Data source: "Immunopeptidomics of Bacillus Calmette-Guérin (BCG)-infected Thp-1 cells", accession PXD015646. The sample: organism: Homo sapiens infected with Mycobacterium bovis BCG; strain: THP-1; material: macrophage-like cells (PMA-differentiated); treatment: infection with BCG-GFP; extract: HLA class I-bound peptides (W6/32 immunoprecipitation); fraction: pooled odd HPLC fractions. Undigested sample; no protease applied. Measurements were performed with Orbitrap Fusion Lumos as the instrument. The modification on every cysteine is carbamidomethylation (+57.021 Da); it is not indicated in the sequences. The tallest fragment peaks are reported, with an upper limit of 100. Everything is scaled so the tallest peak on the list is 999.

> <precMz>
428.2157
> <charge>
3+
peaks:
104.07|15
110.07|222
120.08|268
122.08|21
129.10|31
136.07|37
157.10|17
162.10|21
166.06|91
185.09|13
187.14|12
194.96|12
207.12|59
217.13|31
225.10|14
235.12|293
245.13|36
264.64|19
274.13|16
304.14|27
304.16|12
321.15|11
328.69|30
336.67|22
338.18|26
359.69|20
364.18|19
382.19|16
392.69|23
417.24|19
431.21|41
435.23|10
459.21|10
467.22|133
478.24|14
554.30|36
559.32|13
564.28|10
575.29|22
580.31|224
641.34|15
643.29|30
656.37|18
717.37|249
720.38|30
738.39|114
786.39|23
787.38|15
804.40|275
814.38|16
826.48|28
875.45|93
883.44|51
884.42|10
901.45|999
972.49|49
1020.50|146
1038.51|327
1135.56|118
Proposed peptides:
- FPHPSHIERY (prob. 0.99)
Theoretical neutral mass: 1281.6255 Da
Cleavages seen: 8 of 9
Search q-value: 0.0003
Protein: Torsin-2A (TOR2A, Q5JU69)
Observed mass: 1281.625 Da
Labelled peaks:
mz,ion
901.45,y7
1038.51,y8
235.12,internal PH
804.40,y6
120.08,immonium F
717.37,y5
580.31,y4
110.07,immonium H
1020.50,y8-H2O
467.22,y3
1135.56,y9
207.12,internal PH-CO
883.44,y7-H2O
136.07,immonium Y
245.13,b2
217.13,a2
720.38,internal PSHIER
338.18,y2
786.39,y6-H2O
364.18,b3-H2O
157.10,internal PS-CO
382.19,b3
787.38,y6-NH3
225.10,internal SH
185.09,internal PS
321.15,y2-NH3
884.42,y7-NH3
459.21,internal HPSH
564.28,internal PSHIE
435.23,internal PSHI